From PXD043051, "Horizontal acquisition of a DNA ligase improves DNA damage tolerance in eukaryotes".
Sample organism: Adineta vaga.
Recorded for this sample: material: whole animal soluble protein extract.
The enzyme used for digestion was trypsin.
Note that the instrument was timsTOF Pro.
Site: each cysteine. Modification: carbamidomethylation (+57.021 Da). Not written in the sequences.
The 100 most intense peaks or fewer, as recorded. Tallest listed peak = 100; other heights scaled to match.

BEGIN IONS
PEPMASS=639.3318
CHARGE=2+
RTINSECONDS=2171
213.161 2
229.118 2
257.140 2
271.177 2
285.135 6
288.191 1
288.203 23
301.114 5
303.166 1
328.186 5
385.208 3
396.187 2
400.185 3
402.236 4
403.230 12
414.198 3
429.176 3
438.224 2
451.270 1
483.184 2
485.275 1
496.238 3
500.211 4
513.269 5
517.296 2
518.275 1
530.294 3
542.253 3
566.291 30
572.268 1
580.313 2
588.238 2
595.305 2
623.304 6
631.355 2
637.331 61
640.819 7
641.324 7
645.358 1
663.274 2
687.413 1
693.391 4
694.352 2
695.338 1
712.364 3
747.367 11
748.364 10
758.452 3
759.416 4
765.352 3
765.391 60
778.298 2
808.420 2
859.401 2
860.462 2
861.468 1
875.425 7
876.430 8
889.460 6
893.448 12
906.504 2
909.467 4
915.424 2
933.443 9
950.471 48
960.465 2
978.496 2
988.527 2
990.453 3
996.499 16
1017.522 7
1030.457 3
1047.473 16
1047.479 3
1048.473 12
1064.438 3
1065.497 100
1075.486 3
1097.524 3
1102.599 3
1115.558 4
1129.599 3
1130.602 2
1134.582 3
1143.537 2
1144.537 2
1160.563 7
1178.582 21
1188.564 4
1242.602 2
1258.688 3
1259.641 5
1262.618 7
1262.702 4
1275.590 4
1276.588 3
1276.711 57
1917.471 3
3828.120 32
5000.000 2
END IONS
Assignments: 288.203 y2 | 403.230 y3 | 566.291 y4 | 637.331 y5 | 765.391 y6 | 893.448 y7 | 950.471 y8 | 1065.497 y9 | 1178.582 y10 | 213.161 b2 | 328.186 b3 | 385.208 b4 | 513.269 b5 | 712.364 b7 | 875.425 b8 | 990.453 b9 | 271.177 y2-NH3 | 876.430 y7-NH3 | 438.224 y7-H2O++ | 933.443 y8-NH3 | 1047.479 y9-H2O | 1160.563 y10-H2O | 496.238 b5-NH3 | 694.352 b7-H2O | 695.338 b7-NH3 | 485.275 a5 | 229.118 LD internal | 301.114 DGQ internal | 414.198 LDGQ internal | 429.176 DGQQ internal
Potential peptides:
* VLDGQQAYDIR [99%]
PTMs: none | Theoretical neutral mass: 1276.6412 Da | Precursor mass error: +6.2 ppm | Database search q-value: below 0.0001 | Residues the ladder does not order: I10-R11
Probable co-eluting peptide: VRDFLQEQLK, 2+, precursor 638.36. Ions: 517.296 y4 | 518.275 b4 | 631.355 b5 | 645.358 y5 | 759.416 b6 | 1129.599 b9